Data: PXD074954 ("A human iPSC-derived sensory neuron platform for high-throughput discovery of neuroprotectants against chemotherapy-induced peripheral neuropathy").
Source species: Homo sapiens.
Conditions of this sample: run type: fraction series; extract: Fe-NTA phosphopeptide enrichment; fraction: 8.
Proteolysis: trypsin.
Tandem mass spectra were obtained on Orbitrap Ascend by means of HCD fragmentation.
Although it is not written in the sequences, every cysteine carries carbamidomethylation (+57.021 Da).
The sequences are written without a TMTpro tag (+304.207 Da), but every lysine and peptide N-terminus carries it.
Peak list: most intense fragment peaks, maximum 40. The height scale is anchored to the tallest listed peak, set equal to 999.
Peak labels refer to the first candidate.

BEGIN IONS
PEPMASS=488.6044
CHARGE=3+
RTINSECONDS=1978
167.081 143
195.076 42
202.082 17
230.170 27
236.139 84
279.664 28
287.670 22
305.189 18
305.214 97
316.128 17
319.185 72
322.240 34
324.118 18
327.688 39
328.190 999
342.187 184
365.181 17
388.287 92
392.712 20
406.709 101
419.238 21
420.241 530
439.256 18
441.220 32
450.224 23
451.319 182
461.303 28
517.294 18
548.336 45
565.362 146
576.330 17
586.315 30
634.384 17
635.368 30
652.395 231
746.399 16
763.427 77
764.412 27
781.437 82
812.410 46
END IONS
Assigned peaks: 451.319 is y(1), 565.362 is y(2), 652.395 is y(3), 781.437 is y(4), 420.241 is b(1), 517.294 is b(2), 586.315 is b(3), 812.410 is b(5), 548.336 is y(2)-17, 634.384 is y(3)-18, 635.368 is y(3)-17, 763.427 is y(4)-18, 764.412 is y(4)-17, 305.214 is whole tag
Ranking:
1) DPS(-h2o)PESNK (probable)
Modifications: dehydration on S3 | Formula: C51[13C]14H104N12[15N]4O21 | Mass error: +0.0 ppm | Matched intensity: 42% | Bond coverage: 7 of 7 | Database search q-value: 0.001 | Source protein: Polyhomeotic-like protein 3 (PHC3, Q8NDX5) | Taxon: Homo sapiens | Residues the ladder does not order: none